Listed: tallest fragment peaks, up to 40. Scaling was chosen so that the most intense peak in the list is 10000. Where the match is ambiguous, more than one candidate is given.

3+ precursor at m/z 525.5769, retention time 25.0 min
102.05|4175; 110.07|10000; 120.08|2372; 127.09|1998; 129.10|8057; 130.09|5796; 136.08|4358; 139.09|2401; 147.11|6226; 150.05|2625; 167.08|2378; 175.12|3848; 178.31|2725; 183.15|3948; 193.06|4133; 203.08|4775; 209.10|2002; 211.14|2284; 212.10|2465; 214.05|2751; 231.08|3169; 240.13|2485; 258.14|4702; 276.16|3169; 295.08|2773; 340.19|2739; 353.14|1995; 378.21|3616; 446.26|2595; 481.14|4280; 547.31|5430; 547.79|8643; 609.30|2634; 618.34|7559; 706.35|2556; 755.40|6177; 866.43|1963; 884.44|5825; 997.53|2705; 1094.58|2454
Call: M(ox)M(ox)ADPLEHATGLEK [99%]
PTMs: oxidation on M1 and oxidation on M2; Formula: C65H107N17O24S2; Calculated monoisotopic mass: 1573.7116 Da; Mass error: -1.8 ppm; Matched intensity: 70%; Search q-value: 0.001; Protein: Uncharacterized protein (O3P69_000572, A0AAW0UR79); Protein positions: 28-41; Taxon: Scylla paramamosain
Peak identities: 147.11 -> y1 | 276.16 -> y2 | 446.26 -> y4 | 547.31 -> y5 | 618.34 -> y6 | 755.40 -> y7 | 378.21 -> y7++ | 884.44 -> y8 | 997.53 -> y9 | 1094.58 -> y10 | 547.79 -> y10++ | 295.08 -> b2 | 481.14 -> b4 | 129.10 -> y1-H2O | 130.09 -> y1-NH3 | 258.14 -> y2-H2O | 866.43 -> y8-H2O | 231.08 -> b2-CH4SO | 183.15 -> int. PL-CO | 209.10 -> int. HA | 211.14 -> int. PL | 340.19 -> int. PLE | 102.05 -> immonium E | 110.07 -> immonium H

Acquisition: Organism(s): Scylla paramamosain. The proteins were cleaved with trypsin. Acquisition details: instrument Orbitrap Fusion Lumos, fragmentation HCD.